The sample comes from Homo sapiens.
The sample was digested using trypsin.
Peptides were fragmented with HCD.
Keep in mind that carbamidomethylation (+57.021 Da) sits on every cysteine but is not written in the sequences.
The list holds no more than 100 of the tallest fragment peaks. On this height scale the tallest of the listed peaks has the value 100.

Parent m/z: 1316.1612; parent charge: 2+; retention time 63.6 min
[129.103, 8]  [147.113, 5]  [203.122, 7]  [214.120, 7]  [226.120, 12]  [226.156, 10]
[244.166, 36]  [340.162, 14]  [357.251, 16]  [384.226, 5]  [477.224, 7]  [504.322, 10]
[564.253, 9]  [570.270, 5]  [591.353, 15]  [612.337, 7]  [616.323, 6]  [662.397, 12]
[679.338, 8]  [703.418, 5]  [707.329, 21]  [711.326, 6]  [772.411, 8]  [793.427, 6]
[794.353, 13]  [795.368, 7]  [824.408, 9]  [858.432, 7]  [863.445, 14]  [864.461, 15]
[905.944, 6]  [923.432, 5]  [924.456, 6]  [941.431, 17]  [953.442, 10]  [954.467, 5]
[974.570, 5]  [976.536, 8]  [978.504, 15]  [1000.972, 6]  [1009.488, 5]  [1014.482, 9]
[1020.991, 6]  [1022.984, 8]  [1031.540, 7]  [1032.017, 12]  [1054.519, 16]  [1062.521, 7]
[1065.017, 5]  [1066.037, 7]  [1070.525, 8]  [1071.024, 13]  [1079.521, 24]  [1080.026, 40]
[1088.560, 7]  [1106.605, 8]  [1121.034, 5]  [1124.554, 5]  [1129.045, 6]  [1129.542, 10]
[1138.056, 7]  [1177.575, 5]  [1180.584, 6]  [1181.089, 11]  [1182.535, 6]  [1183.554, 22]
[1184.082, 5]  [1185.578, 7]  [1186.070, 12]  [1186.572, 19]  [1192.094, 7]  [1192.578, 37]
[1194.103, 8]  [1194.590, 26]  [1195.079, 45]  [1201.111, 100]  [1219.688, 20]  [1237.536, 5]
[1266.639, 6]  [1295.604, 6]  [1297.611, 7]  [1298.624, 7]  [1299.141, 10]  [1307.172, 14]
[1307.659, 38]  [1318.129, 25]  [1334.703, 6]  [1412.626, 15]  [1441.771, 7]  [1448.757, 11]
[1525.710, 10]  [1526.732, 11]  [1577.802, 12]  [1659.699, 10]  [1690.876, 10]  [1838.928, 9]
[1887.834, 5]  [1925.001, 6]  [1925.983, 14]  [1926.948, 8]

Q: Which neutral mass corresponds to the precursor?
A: 2630.308 Da, from (m/z − 1.00728) × 2.

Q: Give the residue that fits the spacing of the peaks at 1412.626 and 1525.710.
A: The gap amounts to 113.084; the matching residue is leucine or isoleucine (L/I) at residue mass 113.084.

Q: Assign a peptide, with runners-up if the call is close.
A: VMPQNHSFLENDLKNAMASFLPK
Certainty: confident

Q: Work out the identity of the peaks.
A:
m/z 1201.111: y21 2+
m/z 1080.026: y19-NH3 2+
m/z 1307.659: p-NH3 2+
m/z 1192.578: y21-NH3 2+
m/z 244.166: y2
m/z 1194.590: b21 2+
m/z 1079.521: y19-H2O 2+
m/z 1183.554: b10
m/z 707.329: b6
m/z 1219.688: y11
m/z 1186.572: b21-NH3 2+ isotope
m/z 941.431: b8
m/z 357.251: y3
m/z 1054.519: b9
m/z 864.461: y8
m/z 1412.626: b12
m/z 591.353: y5
m/z 978.504: y9
m/z 340.162: internal PQN
m/z 1307.172: p-H2O 2+
m/z 794.353: b7
m/z 226.120: internal PQ
m/z 662.397: y6
m/z 1577.802: y14
m/z 1186.070: b21-NH3 2+
m/z 1448.757: y13
m/z 1690.876: y15
m/z 1525.710: b13
m/z 504.322: y4
m/z 1129.542: b20-NH3 2+
m/z 226.156: y2-H2O
m/z 564.253: internal PQNHS
m/z 679.338: a6
m/z 129.103: y1-H2O
m/z 1106.605: y10
m/z 1088.560: y19 2+
m/z 477.224: internal PQNH
m/z 1298.624: b11 isotope
m/z 1297.611: b11
m/z 1031.540: y18 2+
m/z 1192.094: y21-H2O 2+
m/z 1138.056: b20 2+
m/z 1185.578: b21-H2O 2+
m/z 203.122: a2
m/z 1266.639: y22 2+
m/z 1925.001: y17
m/z 1020.991: b18 2+
m/z 1334.703: y12
m/z 793.427: y7
m/z 711.326: internal PQNHSF
m/z 1129.045: b20-H2O 2+
m/z 923.432: b8-H2O
m/z 147.113: y1
m/z 570.270: b5
m/z 954.467: y17-NH3 2+

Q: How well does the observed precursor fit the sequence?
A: The deviation from the calculated m/z of 1316.1565 is +3.5 ppm.

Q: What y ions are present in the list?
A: y1, y2, y3, y4, y5, y6, y7, y8, y9, y10, y11, y12, y13, y14, y15, y17, y18, y19, y21 and y22.

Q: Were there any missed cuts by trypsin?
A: Yes; the enzyme missed 1, after K14.

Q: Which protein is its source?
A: ATPase PAAT (PAAT, Q9H8K7), residues 296 to 318.